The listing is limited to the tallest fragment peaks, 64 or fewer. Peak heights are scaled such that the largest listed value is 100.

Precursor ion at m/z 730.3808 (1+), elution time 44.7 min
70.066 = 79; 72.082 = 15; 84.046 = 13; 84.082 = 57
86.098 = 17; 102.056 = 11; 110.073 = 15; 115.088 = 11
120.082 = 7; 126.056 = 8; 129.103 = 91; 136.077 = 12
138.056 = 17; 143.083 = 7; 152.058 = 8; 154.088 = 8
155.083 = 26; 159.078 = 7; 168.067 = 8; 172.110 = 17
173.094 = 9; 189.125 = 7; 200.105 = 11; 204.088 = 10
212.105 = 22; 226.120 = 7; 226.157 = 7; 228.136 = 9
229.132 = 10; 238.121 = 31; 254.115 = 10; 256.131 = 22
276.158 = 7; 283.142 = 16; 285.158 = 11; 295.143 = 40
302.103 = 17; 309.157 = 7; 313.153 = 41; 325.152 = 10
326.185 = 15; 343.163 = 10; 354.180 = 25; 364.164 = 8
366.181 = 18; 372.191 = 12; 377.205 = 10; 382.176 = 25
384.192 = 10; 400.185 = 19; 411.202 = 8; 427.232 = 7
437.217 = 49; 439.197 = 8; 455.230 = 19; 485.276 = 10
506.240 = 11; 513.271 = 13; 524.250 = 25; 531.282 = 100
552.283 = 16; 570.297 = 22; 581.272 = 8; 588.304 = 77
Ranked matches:
* AAGPGTSGL - 0.98
Precursor error: +10.7 ppm | Explained intensity: 55% | Bond coverage: 5 of 8 | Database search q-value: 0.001 | Protein's organism: Homo sapiens | Order taken from the database: P4-G5, G8-L9
Peak annotations:
- y6, 531.282
- imm(P), 70.066
- y7, 588.304
- b6-H2O, 437.217
- internal GPGT, 313.153
- internal PGT-H2O, 238.121
- b5, 354.180
- b7-H2O, 524.250
- y7-H2O, 570.297
- internal PGT, 256.131
- internal GPG, 212.105
- internal PGTSG, 400.185
- b6, 455.230
- imm(L/I), 86.098
- a3, 172.110
- internal AGPG, 283.142
- a5, 326.185
- y6-H2O, 513.271
- a2, 115.088
- b3, 200.105
- internal PGTS, 343.163
- y4, 377.205
- b8-H2O, 581.272
- a6, 427.232
- y3, 276.158
- internal AGP, 226.120
- y2, 189.125
- b2, 143.083

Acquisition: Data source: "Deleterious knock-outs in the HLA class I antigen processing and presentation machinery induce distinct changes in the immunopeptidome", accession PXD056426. Source organism: Homo sapiens. Recorded for this sample: strain: HAP1; material: cultured cells; extract: HLA class I immunopeptides (W6/32 immunoprecipitation). The experiment did not involve protease digestion of the sample. Instrument and fragmentation method: Q Exactive HF, HCD.